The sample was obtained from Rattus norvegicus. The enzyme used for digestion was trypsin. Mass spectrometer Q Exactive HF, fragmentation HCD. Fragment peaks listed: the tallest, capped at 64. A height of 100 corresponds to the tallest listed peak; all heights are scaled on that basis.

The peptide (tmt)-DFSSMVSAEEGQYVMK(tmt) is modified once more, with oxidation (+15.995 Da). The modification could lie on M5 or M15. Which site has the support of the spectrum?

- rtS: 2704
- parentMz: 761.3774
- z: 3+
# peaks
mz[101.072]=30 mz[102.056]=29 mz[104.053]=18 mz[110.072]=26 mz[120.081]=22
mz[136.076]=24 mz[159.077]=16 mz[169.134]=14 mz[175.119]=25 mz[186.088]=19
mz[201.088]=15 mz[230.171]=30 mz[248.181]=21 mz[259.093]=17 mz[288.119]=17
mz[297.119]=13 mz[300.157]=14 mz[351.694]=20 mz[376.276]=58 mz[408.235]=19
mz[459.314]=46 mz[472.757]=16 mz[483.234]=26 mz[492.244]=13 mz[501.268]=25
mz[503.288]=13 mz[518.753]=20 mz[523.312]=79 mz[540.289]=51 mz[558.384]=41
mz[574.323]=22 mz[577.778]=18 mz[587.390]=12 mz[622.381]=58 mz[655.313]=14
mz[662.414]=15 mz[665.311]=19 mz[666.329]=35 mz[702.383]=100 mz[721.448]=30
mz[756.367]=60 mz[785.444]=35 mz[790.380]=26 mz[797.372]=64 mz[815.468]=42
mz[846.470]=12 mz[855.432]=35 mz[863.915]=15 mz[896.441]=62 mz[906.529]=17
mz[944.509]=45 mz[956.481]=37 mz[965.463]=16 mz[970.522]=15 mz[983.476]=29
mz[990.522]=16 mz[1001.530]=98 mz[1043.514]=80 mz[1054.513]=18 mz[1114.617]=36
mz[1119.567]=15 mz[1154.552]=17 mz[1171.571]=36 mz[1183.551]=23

The ions y2 at 523.312, b5 at 797.372 and b6 at 896.441 fit M15 and not M5. Assigned site M15: (tmt)-DFSSMVSAEEGQYVM(ox)K(tmt).

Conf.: 0.99
Fragment ions: 101.072 Imm-Q, 102.056 Imm-E, 104.053 Imm-M, 120.081 Imm-F, 136.076 Imm-Y, 230.171 tag ion, 288.119 internal-SAE, 376.276 y1, 459.314 y2-64, 523.312 y2, 558.384 y3-64, 622.381 y3, 666.329 b4, 721.448 y4-64, 785.444 y4, 797.372 b5, 896.441 b6, 906.529 y6-64, 965.463 b7-18, 970.522 y6, 983.476 b7, 1054.513 b8, 1183.551 b9